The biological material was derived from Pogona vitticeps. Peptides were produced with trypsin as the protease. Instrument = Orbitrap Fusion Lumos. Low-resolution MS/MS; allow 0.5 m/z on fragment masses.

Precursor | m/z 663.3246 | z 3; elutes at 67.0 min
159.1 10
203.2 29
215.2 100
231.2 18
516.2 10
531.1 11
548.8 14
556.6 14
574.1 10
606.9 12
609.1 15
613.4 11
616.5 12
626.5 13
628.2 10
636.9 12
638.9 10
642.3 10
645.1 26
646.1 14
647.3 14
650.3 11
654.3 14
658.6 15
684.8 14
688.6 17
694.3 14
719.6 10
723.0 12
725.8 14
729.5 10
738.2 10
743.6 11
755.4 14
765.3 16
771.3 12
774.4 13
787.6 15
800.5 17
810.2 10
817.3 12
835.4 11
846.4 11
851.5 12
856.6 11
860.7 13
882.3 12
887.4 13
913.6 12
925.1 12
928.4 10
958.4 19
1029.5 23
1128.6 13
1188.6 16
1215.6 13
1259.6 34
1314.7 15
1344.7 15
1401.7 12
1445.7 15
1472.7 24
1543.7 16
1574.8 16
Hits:
1. M[Oxidation]VAAADSLYHLAWEQAPV (prob. 0.60)
2. MVAAADSLYH[Oxidation]LAWEQAPV (prob. 0.40)
The fragments leave the site open.
Protein: ADP-ribosylhydrolase ARH1-like isoform X1 (LOC110078575, A0A6J0TQX5) | Protein's organism: Pogona vitticeps
Peak annotations for the first candidate: 215.2 y2; 729.5 y6; 800.5 y7; 913.6 y8; 765.3 y13++; 1188.6 b11; 1259.6 b12; 1445.7 b13; 1574.8 b14; 887.4 b16++; 159.1 W immonium